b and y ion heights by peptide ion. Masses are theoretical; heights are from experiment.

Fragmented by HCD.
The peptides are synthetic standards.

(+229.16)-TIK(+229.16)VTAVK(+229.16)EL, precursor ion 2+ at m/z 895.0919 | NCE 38
1458.966 15 <y9>
1345.882 22 <y8>
1171.781 39 <b7>
1072.713 48 <b6>
1001.676 40 <b5>
988.624 48 <y7>
900.628 50 <b4>
889.556 59 <y6>
829.545 88 <b9^2>
801.560 100 <b3>
788.508 38 <y5>
765.023 86 <b8^2>
729.987 39 <y9^2>
717.471 27 <y4>
673.445 10 <y8^2>
618.402 51 <y3>
586.394 19 <b7^2>
444.302 49 <b2>
331.218 65 <b1>

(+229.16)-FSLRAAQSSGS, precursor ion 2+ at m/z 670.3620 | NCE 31
1090.621 4 <b8>
1003.589 10 <b7>
963.485 40 <y10>
876.453 11 <y9>
875.530 7 <b6>
804.493 4 <b5>
763.369 7 <y8>
733.456 10 <b4>
617.841 100 <b10^2>
589.330 74 <b9^2>
577.355 19 <b3>
545.814 39 <b8^2>
502.298 43 <b7^2>
465.194 8 <y5>
464.271 21 <b2>
438.269 18 <b6^2>
402.750 18 <b5^2>
377.239 49 <b1>
337.135 23 <y4>
250.103 16 <y3>
163.071 27 <y2>
106.050 7 <y1>

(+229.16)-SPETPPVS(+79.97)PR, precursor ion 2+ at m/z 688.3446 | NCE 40
937.519 4 <b7>
732.344 3 <y6>
644.345 69 <b4>
543.298 36 <b3>
317.202 84 <b1>
272.172 100 <y2>
175.119 43 <y1>

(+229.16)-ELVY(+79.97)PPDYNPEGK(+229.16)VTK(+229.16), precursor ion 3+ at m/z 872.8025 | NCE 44
1216.767 6 <y7>
1123.527 1 <b7>
1119.714 1 <y6>
990.671 5 <y5>
933.650 2 <y4>
902.006 4 <y12^2>
853.480 3 <y11^2>
814.395 31 <b4>
747.440 4 <y9^2>
665.908 3 <y8^2>
608.887 18 <y7^2>
576.392 14 <y3>
571.365 77 <b3>
560.361 1 <y6^2>
495.839 9 <y5^2>
477.323 20 <y2>
472.297 97 <b2>
467.328 2 <y4^2>
376.276 20 <y1>
359.213 100 <b1>

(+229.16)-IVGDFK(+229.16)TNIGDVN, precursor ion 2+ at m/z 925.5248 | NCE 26
1507.795 2 <y12>
1408.727 2 <y11>
1236.679 9 <y9>
1118.697 2 <b6>
1089.610 2 <y8>
859.498 44 <b12^2>
809.964 100 <b11^2>
761.440 5 <b5>
754.401 1 <y12^2>
752.450 9 <b10^2>
723.940 31 <b9^2>
667.398 8 <b8^2>
614.371 28 <b4>
610.376 3 <b7^2>
559.852 5 <b6^2>
517.262 1 <y5>
499.344 2 <b3>
442.323 13 <b2>
343.254 18 <b1>

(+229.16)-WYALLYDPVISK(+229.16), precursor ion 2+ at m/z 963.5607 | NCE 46
1154.608 2 <b7>
876.518 8 <b5>
772.513 19 <y5>
763.434 34 <b4>
675.460 4 <y4>
650.350 81 <b3>
579.313 79 <b2>
576.392 21 <y3>
463.308 46 <y2>
416.250 100 <b1>
376.276 28 <y1>

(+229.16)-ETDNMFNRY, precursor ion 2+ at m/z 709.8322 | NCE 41
1081.482 17 <b7>
1060.452 17 <y8>
967.439 19 <b6>
959.404 7 <y7>
844.377 60 <y6>
820.371 47 <b5>
730.334 8 <y5>
689.330 100 <b4>
599.294 5 <y4>
575.287 77 <b3>
460.260 8 <b2>
452.225 9 <y3>
359.213 28 <b1>
338.182 9 <y2>
182.081 8 <y1>